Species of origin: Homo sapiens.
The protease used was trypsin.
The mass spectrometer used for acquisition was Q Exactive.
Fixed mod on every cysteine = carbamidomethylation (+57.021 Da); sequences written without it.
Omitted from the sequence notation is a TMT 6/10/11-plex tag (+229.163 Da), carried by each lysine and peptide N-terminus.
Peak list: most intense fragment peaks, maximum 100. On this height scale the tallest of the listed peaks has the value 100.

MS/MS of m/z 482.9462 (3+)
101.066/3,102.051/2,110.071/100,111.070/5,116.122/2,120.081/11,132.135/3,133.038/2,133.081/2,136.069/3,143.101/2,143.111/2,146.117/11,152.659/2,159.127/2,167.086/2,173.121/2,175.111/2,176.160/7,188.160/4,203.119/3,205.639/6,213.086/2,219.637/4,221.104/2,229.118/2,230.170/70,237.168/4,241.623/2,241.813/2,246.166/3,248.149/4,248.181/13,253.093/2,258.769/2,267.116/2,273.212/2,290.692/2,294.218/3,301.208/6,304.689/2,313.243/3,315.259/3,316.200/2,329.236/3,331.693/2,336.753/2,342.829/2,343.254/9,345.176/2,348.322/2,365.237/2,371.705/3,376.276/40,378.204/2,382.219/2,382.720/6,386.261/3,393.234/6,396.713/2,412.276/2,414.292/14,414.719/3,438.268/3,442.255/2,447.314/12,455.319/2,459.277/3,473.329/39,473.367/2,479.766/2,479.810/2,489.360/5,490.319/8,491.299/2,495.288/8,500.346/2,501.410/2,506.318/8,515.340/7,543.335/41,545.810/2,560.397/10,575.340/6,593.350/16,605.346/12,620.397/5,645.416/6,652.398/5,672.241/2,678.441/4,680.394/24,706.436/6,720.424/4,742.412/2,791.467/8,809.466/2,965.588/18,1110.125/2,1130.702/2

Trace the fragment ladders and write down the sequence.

Converting the precursor at m/z 482.9462 (3+) to neutral mass gives 1445.817 Da.

From a start of water plus a proton (19.018), the y ions read from the C-terminal end:
y1 376.276: +357.258 = K(+229.16)
y2 473.329: +97.053 = P
y3 620.397: +147.068 = F
From the last y ion to the whole peptide (MH+): 826.43 = unidentified residues

Start at 1.007 (a proton) and follow the b series from the N-terminus:
b1 343.254: +342.247 = L/I with the terminal +229.16
b2 414.292: +71.038 = A
b3 543.335: +129.043 = E
b4 680.394: +137.059 = H

Across the two ladders, b 680.394 to the complement of y 620.397: 147.04 = M(+15.99)

It matches LAEHM[Oxidation]FPK, which is 1445.811 Da by calculation. The ladders do not distinguish L from I.

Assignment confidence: almost certain
Peak labels: {"110.071": "immonium H", "120.081": "immonium F", "230.170": "tag ion", "237.168": "y(2)++", "315.259": "a(1)", "331.693": "b(4)-H2O++", "343.254": "b(1)", "376.276": "y(1)", "414.292": "b(2)", "455.319": "y(2)-H2O", "473.329": "y(2)", "515.340": "a(3)", "543.335": "b(3)", "620.397": "y(3)", "652.398": "a(4)", "680.394": "b(4)"}